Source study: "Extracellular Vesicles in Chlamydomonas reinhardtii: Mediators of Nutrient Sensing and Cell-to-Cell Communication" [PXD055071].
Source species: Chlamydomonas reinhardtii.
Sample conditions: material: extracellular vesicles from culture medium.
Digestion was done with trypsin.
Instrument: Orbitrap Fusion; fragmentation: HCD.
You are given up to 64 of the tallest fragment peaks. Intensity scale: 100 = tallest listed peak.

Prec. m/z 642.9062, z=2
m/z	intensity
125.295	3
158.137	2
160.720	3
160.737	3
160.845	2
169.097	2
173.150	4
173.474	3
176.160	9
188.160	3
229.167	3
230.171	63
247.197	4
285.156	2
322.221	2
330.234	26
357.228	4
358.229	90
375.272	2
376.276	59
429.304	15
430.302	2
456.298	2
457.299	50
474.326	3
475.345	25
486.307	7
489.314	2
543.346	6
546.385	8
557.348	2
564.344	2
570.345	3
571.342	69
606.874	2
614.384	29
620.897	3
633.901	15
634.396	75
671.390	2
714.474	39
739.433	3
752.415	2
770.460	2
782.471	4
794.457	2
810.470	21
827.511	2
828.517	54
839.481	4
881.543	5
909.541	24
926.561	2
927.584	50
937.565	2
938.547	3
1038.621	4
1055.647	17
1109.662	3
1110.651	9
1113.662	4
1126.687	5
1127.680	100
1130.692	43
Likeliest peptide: [TMT6plex]-QVNAPAVK[TMT6plex] (prob. 0.99)
Precursor error: +0.9 ppm
Share of listed intensity explained: 70%
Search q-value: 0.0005
Organism: Chlamydomonas reinhardtii
Measured neutral mass: 1283.798 Da
Residues whose order the peaks leave open: none
Matched peaks:
125.295	3	?
158.137	2	?
160.720	3	?
160.737	3	?
160.845	2	?
169.097	2	int. AP
173.150	4	?
173.474	3	?
176.160	9	?
188.160	3	?
229.167	3	?
230.171	63	intact tag
247.197	4	?
285.156	2	int. VNA
322.221	2	y4++
330.234	26	a1
357.228	4	?
358.229	90	b1
375.272	2	?
376.276	59	y1
429.304	15	a2
430.302	2	?
456.298	2	?
457.299	50	b2
474.326	3	?
475.345	25	y2
486.307	7	?
489.314	2	?
543.346	6	a3
546.385	8	y3
557.348	2	?
564.344	2	?
570.345	3	?
571.342	69	b3
606.874	2	?
614.384	29	?
620.897	3	?
633.901	15	p-H2O++
634.396	75	p-NH3++
671.390	2	?
714.474	39	y5
739.433	3	b5
752.415	2	?
770.460	2	?
782.471	4	a6
794.457	2	?
810.470	21	b6
827.511	2	?
828.517	54	y6
839.481	4	?
881.543	5	a7
909.541	24	b7
926.561	2	?
927.584	50	y7
937.565	2	?
938.547	3	?
1038.621	4	?
1055.647	17	?
1109.662	3	?
1110.651	9	?
1113.662	4	?
1126.687	5	?
1127.680	100	?
1130.692	43	?